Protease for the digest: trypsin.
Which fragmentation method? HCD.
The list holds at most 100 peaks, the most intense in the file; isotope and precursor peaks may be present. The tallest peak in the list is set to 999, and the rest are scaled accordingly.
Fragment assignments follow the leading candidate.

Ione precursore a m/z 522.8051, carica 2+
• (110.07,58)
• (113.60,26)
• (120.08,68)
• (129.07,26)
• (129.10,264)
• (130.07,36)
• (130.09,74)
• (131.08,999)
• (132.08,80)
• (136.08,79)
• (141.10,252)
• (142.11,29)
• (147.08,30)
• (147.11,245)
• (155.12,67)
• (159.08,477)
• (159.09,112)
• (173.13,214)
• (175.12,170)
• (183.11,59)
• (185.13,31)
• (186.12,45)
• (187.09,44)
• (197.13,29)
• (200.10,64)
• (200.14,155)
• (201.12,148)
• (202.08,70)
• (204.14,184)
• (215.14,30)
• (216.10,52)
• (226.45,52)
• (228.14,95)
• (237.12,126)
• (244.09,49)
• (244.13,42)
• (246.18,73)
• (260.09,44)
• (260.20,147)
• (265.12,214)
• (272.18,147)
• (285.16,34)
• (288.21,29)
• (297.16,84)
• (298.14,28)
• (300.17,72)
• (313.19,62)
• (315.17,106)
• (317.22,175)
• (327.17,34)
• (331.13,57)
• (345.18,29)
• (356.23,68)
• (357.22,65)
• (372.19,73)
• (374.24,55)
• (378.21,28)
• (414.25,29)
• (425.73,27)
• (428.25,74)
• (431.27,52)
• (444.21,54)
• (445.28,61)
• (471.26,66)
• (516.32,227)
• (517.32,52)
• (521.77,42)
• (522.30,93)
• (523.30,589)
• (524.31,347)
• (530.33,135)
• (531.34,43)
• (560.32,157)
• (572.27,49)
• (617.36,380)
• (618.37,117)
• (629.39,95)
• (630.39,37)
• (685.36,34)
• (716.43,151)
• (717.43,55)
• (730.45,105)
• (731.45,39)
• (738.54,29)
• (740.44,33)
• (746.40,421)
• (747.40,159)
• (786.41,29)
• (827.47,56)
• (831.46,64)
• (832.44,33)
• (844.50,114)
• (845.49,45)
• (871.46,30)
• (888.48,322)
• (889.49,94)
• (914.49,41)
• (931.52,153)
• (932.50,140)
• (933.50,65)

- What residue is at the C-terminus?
  K = lysine.

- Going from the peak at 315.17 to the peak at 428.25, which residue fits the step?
  Delta = 113.08; match: leucine or isoleucine (L/I) (residue mass 113.08).

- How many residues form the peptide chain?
  10 amino acid residues.

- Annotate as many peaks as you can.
  147.11 y1 +K
246.18 y2 +V
374.24 y3 +Q
530.33 y5 +GV
617.36 y6 +S
730.45 y7 +L
844.50 y8 +N
931.52 y9 +S
201.12 b2 +LS
315.17 b3 +N
428.25 b4 +L
129.10 y1-H2O
130.09 y1-NH3
356.23 y3-H2O
357.22 y3-NH3
827.47 y8-NH3
183.11 b2-H2O
297.16 b3-H2O
298.14 b3-NH3
173.13 a2
244.13 internal-SGV
285.16 internal-GVQ
372.19 internal-NLSG
531.34 y5 isotope
618.37 y6 isotope
731.45 y7 isotope

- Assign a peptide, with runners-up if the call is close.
  LSNLSGVQVK
Conf.: 0.99

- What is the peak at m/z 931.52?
  m/z 931.52 is assigned as y9, that is, the last 9 residues (SNLSGVQVK), charge 1+.

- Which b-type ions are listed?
  b2, b3 and b4.

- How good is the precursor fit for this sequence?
  The calculated value is m/z 522.8060, and the resulting error is -1.8 ppm.

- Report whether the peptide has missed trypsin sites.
  Missed cleavages: none.